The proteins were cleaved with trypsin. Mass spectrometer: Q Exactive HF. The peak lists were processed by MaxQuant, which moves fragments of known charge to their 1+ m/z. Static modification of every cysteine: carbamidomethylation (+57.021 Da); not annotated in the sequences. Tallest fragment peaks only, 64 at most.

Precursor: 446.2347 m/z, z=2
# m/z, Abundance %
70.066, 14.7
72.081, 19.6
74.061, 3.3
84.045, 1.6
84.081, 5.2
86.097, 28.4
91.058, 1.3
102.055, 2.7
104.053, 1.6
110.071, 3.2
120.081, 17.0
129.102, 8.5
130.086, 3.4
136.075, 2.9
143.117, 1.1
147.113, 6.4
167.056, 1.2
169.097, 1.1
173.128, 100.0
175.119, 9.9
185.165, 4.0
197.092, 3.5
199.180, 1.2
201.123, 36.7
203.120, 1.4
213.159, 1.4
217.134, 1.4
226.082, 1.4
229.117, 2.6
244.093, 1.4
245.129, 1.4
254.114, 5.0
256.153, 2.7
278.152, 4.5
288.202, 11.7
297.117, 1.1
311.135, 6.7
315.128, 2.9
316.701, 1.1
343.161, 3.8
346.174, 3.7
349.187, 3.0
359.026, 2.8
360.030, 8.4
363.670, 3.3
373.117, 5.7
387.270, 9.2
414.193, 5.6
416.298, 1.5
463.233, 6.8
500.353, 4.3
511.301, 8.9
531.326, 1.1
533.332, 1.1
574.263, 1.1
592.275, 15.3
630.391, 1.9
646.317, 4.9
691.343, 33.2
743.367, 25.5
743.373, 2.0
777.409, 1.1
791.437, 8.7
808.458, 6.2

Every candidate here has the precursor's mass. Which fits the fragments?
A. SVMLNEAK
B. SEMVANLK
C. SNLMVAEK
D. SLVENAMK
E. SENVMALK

D (SLVENAMK). Matched b and y ion counts: 1 for A, 1 for B, 1 for C, 8 for D and 1 for E.

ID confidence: confident
Explained peaks:
72.081: immonium V
84.045: immonium E-H2O
84.081: immonium K-NH3
86.097: immonium L/I
102.055: immonium E
104.053: immonium M
129.102: y(1)-H2O
130.086: y(1)-NH3
147.113: y(1)
173.128: a(2)
185.165: internal LV-CO
201.123: b(2)
213.159: internal LV
226.082: internal EN-H2O
229.117: internal VE
244.093: internal EN
278.152: y(2)
297.117: internal ENA-H2O
315.128: internal ENA
343.161: internal VEN
346.174: y(6)++
349.187: y(3)
463.233: y(4)
574.263: y(5)-H2O
592.275: y(5)
691.343: y(6)